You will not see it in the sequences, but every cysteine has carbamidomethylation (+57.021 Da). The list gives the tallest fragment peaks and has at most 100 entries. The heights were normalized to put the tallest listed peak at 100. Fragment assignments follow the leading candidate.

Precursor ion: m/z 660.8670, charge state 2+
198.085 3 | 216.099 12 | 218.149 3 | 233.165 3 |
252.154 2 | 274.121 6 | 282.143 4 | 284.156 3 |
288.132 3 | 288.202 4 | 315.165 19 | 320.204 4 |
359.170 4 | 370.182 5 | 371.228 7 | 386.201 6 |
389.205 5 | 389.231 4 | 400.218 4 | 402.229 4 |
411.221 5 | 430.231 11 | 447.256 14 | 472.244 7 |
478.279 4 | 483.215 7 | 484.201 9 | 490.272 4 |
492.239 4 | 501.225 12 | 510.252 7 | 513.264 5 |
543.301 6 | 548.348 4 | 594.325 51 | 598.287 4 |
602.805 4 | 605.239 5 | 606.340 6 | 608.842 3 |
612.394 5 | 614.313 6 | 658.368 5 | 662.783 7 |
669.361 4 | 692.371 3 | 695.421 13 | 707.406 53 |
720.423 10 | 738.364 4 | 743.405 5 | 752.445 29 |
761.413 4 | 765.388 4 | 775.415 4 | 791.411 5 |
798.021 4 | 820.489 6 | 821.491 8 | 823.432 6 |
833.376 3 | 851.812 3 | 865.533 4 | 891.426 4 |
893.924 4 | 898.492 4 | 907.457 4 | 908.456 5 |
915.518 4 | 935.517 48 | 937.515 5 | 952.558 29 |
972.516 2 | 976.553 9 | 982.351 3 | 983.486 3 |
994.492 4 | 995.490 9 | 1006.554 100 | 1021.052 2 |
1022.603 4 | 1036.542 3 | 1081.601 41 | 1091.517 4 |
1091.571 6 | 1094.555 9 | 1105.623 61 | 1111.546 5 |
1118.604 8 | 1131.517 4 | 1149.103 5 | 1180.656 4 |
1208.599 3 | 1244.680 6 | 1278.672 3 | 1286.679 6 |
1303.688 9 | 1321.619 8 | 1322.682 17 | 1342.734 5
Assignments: y2 +AK 218.149; y4 +QT 447.256; y5 +F 594.325; y6 +L 707.406; y7 +I 820.489; y8 +D 935.517; y9 +A 1006.554; y10 +V 1105.623; b2 +SQ 216.099; b3 +V 315.165; b4 +A 386.201; b5 +D 501.225; b6 +I 614.313; y4-NH3 430.231; b2-H2O 198.085; b5-H2O 483.215; b5-NH3 484.201
Proposed peptide: SQVADILFQTAK
Reliability: 90%
Alternative assignments: none
Mods: none
Mass error: +8.3 ppm
Cleavages seen: 8 of 11
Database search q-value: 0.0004
From protein: Uridine 5'-monophosphate synthase (Umps, P13439)
Residues: 51-62
Observed mass: 1319.719 Da
Termini: one end was not made by the enzyme
Order not fixed by the main ion series: S1-Q2, Q9-T10, A11-K12

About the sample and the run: The sample material stems from Mus musculus. The sample: treatment: proximity-dependent biotinylation of Lima1 interactors; extract: anti-biotin antibody enrichment of biotinylated peptides. Protease: trypsin. The mass spectrometer was timsTOF Pro. Processing: isotope clusters collapsed and converted to charge 1; other peaks left as measured.